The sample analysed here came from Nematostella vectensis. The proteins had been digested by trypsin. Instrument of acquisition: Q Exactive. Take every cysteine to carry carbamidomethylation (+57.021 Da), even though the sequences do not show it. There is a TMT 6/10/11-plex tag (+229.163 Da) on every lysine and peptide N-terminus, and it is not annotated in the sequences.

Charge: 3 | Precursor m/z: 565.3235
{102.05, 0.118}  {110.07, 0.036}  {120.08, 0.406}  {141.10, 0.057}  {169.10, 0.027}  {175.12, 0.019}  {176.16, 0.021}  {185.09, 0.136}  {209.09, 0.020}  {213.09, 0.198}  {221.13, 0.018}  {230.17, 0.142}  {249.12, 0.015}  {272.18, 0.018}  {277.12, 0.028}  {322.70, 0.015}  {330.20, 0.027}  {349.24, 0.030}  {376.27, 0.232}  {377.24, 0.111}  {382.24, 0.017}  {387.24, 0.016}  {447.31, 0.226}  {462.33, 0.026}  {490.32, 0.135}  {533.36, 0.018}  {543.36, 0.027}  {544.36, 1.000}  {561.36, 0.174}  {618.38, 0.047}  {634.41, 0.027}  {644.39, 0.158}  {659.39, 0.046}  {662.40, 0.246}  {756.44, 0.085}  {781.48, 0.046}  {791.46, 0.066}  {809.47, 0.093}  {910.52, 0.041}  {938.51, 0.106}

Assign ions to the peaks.
376.27 y1 +K | 447.31 y2 +A | 544.36 y3 +P | 659.39 y4 +D | 330.20 y4++ | 756.44 y5 +P | 377.24 b1 +F | 490.32 b2 +L | 561.36 b3 +A | 662.40 b4 +T | 809.47 b5 +F | 938.51 b6 +E | 644.39 b4-H2O | 791.46 b5-H2O | 349.24 a1 | 462.33 a2 | 533.36 a3 | 634.41 a4 | 781.48 a5 | 910.52 a6 | 141.10 PA-CO internal | 169.10 PA internal | 185.09 PD-CO internal | 213.09 PD internal | 221.13 TF-CO internal | 249.12 TF internal | 277.12 FE internal | 102.05 immonium E | 120.08 immonium F | 230.17 intact tag

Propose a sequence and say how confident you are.
FLATFEPDPAK
Est. probability: 0.99

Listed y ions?
y1, y2, y3, y4 and y5.

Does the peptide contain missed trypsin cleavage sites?
No, none.